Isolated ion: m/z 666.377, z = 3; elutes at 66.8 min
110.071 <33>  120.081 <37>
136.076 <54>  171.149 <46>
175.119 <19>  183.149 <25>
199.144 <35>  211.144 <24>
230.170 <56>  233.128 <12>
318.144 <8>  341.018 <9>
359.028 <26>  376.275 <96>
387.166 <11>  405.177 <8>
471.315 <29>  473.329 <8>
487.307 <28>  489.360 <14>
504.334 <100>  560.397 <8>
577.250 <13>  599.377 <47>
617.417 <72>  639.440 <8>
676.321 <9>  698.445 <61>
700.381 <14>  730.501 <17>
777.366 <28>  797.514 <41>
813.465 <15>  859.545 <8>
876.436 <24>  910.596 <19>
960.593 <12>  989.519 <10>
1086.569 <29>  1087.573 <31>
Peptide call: VVYSPYGSLATEILQK[TMT6plex]
Estimated probability: 90%
Chemical formula: C90[13C]4H150N19[15N]O27
Theoretical neutral mass: 1996.1084 Da
Bonds covered: 7 of 15
Neutral mass: 1996.109 Da
What each peak is: 376.275 y1 | 504.334 y2 | 617.417 y3 | 730.501 y4 | 859.545 y5 | 960.593 y6 | 199.144 b2 | 487.307 y2-17 | 171.149 a2 | 318.144 internal PYG | 405.177 internal SPYG | 136.076 Y immonium | 230.170 cleaved tag

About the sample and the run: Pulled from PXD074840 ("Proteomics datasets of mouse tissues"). Material from Mus musculus was analysed. The sample: strain: C57BL/6N; sex: male and female mixed in TMT set. Digestion was done with trypsin. Which instrument and fragmentation? Orbitrap Exploris 240 and HCD.